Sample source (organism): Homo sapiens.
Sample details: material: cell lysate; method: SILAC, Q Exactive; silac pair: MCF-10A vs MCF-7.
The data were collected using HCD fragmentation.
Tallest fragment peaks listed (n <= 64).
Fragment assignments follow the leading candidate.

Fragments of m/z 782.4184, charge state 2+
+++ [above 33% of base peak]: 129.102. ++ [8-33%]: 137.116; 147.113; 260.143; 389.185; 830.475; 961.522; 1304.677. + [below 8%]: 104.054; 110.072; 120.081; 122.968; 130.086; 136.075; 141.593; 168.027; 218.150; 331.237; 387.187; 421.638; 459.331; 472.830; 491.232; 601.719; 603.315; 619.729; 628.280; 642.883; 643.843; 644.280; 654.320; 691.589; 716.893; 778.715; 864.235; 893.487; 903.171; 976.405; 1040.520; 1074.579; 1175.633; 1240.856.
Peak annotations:
m/z 104.05: immonium M
m/z 129.10: y1-H2O
m/z 130.09: y1-NH3
m/z 147.11: y1
m/z 218.15: y2
m/z 260.14: b2
m/z 331.24: y3
m/z 389.19: b3
m/z 459.33: y4
m/z 603.32: b5
m/z 643.84: y11-H2O^2
m/z 716.89: y12^2
m/z 830.48: y7
m/z 961.52: y8
m/z 1074.58: y9
m/z 1175.63: y10
m/z 1304.68: y11
Proposed sequence: MKETIMNQEKLAK
Assignment confidence: 99%
Other candidates: nothing close
Mods: none
Bonds covered: 10 of 12